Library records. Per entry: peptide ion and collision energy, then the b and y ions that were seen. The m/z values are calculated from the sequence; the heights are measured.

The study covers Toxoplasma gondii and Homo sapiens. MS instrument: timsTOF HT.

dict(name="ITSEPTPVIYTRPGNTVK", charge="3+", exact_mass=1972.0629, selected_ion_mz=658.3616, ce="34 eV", ions={347.23: (23, "y3"), 574.82: (33, "y10^2+"), 624.36: (53, "y11^2+"), 672.89: (100, "y12^2+"), 723.41: (71, "y13^2+"), 771.94: (28, "y14^2+"), 879.97: (33, "y16^2+"), 1035.56: (43, "y9")})

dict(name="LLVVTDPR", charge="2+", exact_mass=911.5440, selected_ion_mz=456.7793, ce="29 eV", ions={227.18: (100, "b2"), 272.17: (41, "y2"), 488.25: (69, "y4"), 587.31: (56, "y5"), 686.38: (79, "y6")})

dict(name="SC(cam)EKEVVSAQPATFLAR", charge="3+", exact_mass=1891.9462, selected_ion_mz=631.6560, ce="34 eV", ions={377.11: (61, "b3"), 388.23: (67, "y7^2+"), 505.21: (54, "b4"), 607.36: (42, "y5"), 630.36: (100, "y12^2+"), 678.39: (100, "y6"), 733.32: (51, "b6"), 775.45: (52, "y7"), 832.39: (69, "b7"), 990.46: (42, "b9")})

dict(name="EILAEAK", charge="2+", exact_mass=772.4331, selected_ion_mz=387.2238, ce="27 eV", ions={218.15: (54, "y2"), 347.19: (64, "y3"), 356.22: (61, "b3"), 418.23: (100, "y4"), 531.31: (54, "y5")})

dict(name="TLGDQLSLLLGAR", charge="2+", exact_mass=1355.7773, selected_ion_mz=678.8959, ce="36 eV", ions={272.16: (73, "b3"), 387.19: (100, "b4"), 416.26: (59, "y4"), 529.35: (45, "y5"), 642.43: (47, "y6"), 729.46: (76, "y7"), 842.55: (45, "y8"), 941.53: (48, "b9"), 970.60: (85, "y9"), 1085.63: (44, "y10"), 1142.65: (56, "y11")})

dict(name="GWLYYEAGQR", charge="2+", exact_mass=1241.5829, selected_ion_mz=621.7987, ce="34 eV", ions={244.11: (76, "b2"), 431.24: (80, "y4"), 560.28: (100, "y5"), 723.34: (80, "y6"), 886.41: (54, "y7"), 999.49: (96, "y8")})

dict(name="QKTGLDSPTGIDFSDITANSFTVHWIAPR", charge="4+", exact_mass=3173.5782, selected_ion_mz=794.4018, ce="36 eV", ions={343.21: (31, "y3"), 358.21: (27, "b3"), 456.29: (29, "y4"), 493.25: (38, "b10^2+"), 549.79: (19, "b11^2+"), 607.31: (27, "b12^2+"), 607.33: (21, "y10^2+"), 642.37: (18, "y5"), 643.34: (21, "b6"), 664.35: (23, "y11^2+"), 680.84: (37, "b13^2+"), 699.87: (19, "y12^2+"), 730.37: (25, "b7"), 750.39: (100, "y13^2+"), 779.43: (32, "y6"), 781.87: (18, "b15^2+"), 806.93: (24, "y14^2+"), 864.45: (20, "y15^2+"), 907.96: (21, "y16^2+"), 979.55: (19, "y8"), 981.48: (29, "b19^2+"), 981.50: (36, "y17^2+"), 985.49: (24, "b10"), 1039.01: (58, "y18^2+"), 1095.55: (27, "y19^2+"), 1098.58: (21, "b11"), 1126.62: (16, "y9"), 1174.59: (20, "y21^2+"), 1213.65: (30, "y10"), 1327.69: (18, "y11")})

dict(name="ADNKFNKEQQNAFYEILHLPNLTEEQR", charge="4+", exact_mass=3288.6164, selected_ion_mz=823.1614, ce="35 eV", ions={303.18: (50, "y2"), 429.21: (45, "b4"), 493.75: (83, "y8^2+"), 538.26: (68, "b9^2+"), 576.28: (100, "b5"), 675.36: (44, "y11^2+"), 775.39: (33, "y6"), 877.96: (47, "y14^2+"), 914.42: (31, "b15^2+"), 951.49: (53, "y15^2+"), 970.96: (40, "b16^2+"), 986.49: (48, "y8"), 1044.03: (61, "y17^2+"), 1096.03: (44, "b18^2+"), 1099.57: (48, "y9"), 1152.57: (35, "b19^2+")})

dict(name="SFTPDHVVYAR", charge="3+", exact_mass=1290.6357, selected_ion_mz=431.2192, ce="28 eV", ions={304.18: (29, "y5^2+"), 372.71: (29, "y6^2+"), 409.22: (27, "y3"), 430.22: (32, "y7^2+"), 478.75: (41, "y8^2+"), 508.29: (41, "y4"), 529.27: (25, "y9^2+"), 607.36: (100, "y5"), 744.42: (20, "y6"), 859.44: (25, "y7"), 956.49: (24, "y8")})

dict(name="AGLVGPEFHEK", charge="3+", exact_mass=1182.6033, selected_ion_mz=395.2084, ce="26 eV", ions={393.69: (32, "y6^2+"), 413.21: (31, "y3"), 560.28: (100, "y4"), 689.33: (53, "y5"), 786.38: (27, "y6"), 843.40: (52, "y7"), 942.47: (34, "y8")})

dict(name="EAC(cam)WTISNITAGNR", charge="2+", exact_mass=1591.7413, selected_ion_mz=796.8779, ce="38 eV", ions={361.12: (62, "b3"), 417.22: (66, "y4"), 518.27: (75, "y5"), 547.20: (59, "b4"), 648.24: (75, "b5"), 745.40: (82, "y7"), 832.43: (100, "y8"), 848.36: (86, "b7"), 945.51: (96, "y9"), 962.40: (61, "b8"), 1046.56: (100, "y10")})

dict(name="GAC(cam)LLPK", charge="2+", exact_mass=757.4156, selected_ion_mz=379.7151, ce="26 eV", ions={244.17: (100, "y2"), 289.10: (74, "b3"), 357.25: (72, "y3"), 470.33: (48, "y4"), 630.36: (51, "y5")})

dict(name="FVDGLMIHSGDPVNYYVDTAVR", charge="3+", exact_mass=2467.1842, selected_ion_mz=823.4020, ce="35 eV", ions={362.17: (62, "b3"), 532.28: (40, "b5"), 561.30: (49, "y5"), 586.77: (58, "b11^2+"), 635.30: (63, "b12^2+"), 648.83: (58, "y11^2+"), 660.37: (42, "y6"), 663.32: (35, "b6"), 684.83: (42, "b13^2+"), 741.86: (50, "b14^2+"), 778.37: (47, "y14^2+"), 823.39: (42, "b15^2+"), 823.43: (56, "y7"), 954.45: (46, "b17^2+"), 968.96: (33, "y17^2+"), 986.49: (53, "y8"), 1100.54: (44, "y9"), 1111.53: (56, "y20^2+"), 1161.07: (100, "y21^2+")})

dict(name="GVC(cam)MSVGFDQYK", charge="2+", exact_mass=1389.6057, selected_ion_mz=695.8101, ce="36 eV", ions={310.18: (73, "y2"), 317.13: (53, "b3"), 438.23: (52, "y3"), 553.26: (29, "y4"), 757.35: (100, "y6"), 856.42: (39, "y7"), 943.45: (40, "y8"), 1074.49: (65, "y9"), 1234.52: (35, "y10")})